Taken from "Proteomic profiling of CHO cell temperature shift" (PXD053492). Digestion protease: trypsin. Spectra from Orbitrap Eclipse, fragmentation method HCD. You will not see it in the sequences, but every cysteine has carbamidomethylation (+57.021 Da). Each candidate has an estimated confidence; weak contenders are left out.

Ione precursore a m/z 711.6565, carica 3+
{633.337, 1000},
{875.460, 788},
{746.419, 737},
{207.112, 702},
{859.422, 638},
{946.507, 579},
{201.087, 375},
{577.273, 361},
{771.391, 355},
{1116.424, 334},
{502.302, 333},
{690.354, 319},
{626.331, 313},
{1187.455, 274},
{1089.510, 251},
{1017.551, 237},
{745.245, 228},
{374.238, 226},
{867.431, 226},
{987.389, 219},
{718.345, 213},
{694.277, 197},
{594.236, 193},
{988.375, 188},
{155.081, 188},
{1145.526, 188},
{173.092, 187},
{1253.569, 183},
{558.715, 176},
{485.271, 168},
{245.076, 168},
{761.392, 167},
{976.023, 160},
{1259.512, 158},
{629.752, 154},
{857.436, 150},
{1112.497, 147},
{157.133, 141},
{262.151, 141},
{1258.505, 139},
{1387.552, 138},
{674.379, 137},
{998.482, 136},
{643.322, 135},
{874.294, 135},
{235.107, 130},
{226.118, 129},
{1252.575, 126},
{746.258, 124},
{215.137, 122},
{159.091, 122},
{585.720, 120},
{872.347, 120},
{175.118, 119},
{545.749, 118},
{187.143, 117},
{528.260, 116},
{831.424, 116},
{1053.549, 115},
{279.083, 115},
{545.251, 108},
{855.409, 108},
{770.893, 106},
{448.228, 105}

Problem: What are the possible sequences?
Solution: {"KNPGMGN[Deamidated]GDDEAAELMQQVK": "90%"}

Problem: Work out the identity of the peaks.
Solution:
internal-PG 155.081
internal-EA-CO 173.092
internal-EA 201.087
b2-NH3+ 226.118
internal-DE 245.076
y3+ 374.238
y4-NH3+ 485.271
y4+ 502.302
b5+ 528.260
b11++ 558.715
b12-NH3++ 585.720
b12++ 594.236
b13++ 629.752
y5+ 633.337
b14++ 694.277
y6+ 746.419
b9+ 872.347
y7+ 875.460
y8+ 946.507
b10+ 987.389
y9+ 1017.551
b11+ 1116.424
b12+ 1187.455
b13+ 1258.505
b13+ isotope 1259.512
b14+ 1387.552

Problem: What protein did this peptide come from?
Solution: Microtubule-associated protein RP/EB family member 1 (Mapre1, G3HE84), residues 182 to 201 (shared; other genes: 1).

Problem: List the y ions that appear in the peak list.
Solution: y3, y4, y5, y6, y7, y8 and y9.